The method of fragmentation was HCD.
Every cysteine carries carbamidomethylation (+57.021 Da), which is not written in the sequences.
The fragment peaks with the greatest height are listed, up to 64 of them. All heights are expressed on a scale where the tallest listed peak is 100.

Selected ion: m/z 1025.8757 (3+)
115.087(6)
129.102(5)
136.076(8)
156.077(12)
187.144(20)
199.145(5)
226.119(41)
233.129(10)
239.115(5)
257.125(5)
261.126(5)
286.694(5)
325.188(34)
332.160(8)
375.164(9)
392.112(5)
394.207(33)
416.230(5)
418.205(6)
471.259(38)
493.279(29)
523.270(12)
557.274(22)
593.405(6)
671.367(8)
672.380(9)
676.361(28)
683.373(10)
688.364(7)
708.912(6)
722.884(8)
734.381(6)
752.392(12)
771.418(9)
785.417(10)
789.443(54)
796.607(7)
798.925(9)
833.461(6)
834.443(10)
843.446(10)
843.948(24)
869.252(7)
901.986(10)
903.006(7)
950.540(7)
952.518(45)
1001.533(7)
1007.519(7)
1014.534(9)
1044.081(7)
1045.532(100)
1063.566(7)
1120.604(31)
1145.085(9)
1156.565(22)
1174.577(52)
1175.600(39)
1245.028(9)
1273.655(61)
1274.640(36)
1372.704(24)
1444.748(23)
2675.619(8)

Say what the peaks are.
156.077 is y1 +H, 257.125 is y2 +T, 471.259 is y4 +LT, 671.367 is y6 +SI, 785.417 is y7 +N, 1045.532 is y9 +PY, 523.270 is y9^2+, 1174.577 is y10 +E, 1273.655 is y11 +V, 1372.704 is y12 +V, 676.361 is b6, 789.443 is b7 +I, 952.518 is b8 +Y, 1120.604 is b10 +PA, 722.884 is b13^2+ +PQV, 901.986 is b17^2+, 239.115 is y2-18, 1156.565 is y10-18, 843.446 is b16-18^2+, 843.948 is b16-17^2+, 1007.519 is b19-17^2+, 199.145 is internal-VV, 226.119 is internal-PQ, 233.129 is internal-YP-28, 261.126 is internal-YP, 325.188 is internal-PQV, 332.160 is internal-YPA, 375.164 is internal-PYN, 394.207 is internal-PAPQ, 493.279 is internal-PAPQV, 688.364 is internal-PYNSIL, 136.076 is imm. Y

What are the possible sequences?
#1 SKLEFAIYPAPQVSTAVVEPYNSILTTH: near certain

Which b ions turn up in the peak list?
b6, b7, b8, b10, b13 and b17.

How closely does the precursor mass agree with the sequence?
Using the theoretical m/z of 1025.8728, one obtains an error of +2.9 ppm.

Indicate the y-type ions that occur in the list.
y1, y2, y4, y6, y7, y9, y10, y11 and y12.